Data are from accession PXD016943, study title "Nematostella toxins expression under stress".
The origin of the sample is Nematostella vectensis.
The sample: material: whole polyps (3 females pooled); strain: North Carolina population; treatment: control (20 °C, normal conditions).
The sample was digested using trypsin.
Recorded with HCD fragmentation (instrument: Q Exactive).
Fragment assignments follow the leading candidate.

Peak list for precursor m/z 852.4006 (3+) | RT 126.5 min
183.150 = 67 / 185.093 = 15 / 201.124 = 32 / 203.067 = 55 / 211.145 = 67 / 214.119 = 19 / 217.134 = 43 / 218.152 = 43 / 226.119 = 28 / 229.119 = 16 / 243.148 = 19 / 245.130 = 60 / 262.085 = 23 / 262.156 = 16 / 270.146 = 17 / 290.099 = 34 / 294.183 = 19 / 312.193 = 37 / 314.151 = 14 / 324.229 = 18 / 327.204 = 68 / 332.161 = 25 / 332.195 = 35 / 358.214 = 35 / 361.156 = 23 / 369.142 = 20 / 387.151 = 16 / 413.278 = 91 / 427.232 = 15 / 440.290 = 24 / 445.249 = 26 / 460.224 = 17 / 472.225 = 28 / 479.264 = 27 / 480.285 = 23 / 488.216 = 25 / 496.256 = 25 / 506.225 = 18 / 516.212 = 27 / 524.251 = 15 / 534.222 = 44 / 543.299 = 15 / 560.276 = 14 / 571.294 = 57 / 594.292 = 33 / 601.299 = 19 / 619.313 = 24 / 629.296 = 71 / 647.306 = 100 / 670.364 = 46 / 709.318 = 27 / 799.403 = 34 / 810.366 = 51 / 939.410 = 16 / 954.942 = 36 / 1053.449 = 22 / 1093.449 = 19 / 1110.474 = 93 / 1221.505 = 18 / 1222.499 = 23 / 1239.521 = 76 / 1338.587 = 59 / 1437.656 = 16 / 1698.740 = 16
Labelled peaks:
y2: 218.152
y3: 332.195
y4: 479.264
y5: 594.292
y6: 709.318
y7: 810.366
y8: 939.410
y9: 1053.449
y10: 1110.474
y11: 1239.521
y12: 1338.587
y13: 1437.656
y15: 1698.740
y17²⁺: 954.942
b2: 203.067
b3: 290.099
b4: 387.151
b5: 534.222
b6: 647.306
y2-NH3: 201.124
y10-NH3: 1093.449
y11-H2O: 1221.505
y11-NH3: 1222.499
b4-H2O: 369.142
b5-H2O: 516.212
b6-H2O: 629.296
a5: 506.225
a6: 619.313
internal-LP-CO: 183.150
internal-SP: 185.093
internal-LP: 211.145
internal-PF-CO: 217.134
internal-VE: 229.119
internal-NK: 243.148
internal-PF: 245.130
internal-TC[+57.0215]: 262.085
internal-PIT-H2O: 294.183
internal-PIT: 312.193
internal-SPF-H2O: 314.151
internal-LPI: 324.229
internal-SPF: 332.161
internal-PFL: 358.214
internal-TC[+57.0215]V: 361.156
internal-SPFL: 445.249
internal-TC[+57.0215]VV: 460.224
internal-PITC[+57.0215]: 472.225
internal-C[+57.0215]VVE: 488.216
internal-PITC[+57.0215]V: 571.294
internal-PITC[+57.0215]VV: 670.364
Call: SDSPFLPITC[+57.0215]VVEGNETDDFNKA, probability 0.99
PTMs: carbamidomethylation on C10; Elemental formula: C110H167N27O41S; Monoisotopic mass: 2554.1533 Da; Source protein: Gelsolin-like domain-containing protein (NEMVEDRAFT_v1g98719, A7RZ87); Taxon: Nematostella vectensis; Neutral mass: 2554.180 Da; Residues the ladder does not order: S1-D2, P7-I8, T9-C10, K22-A23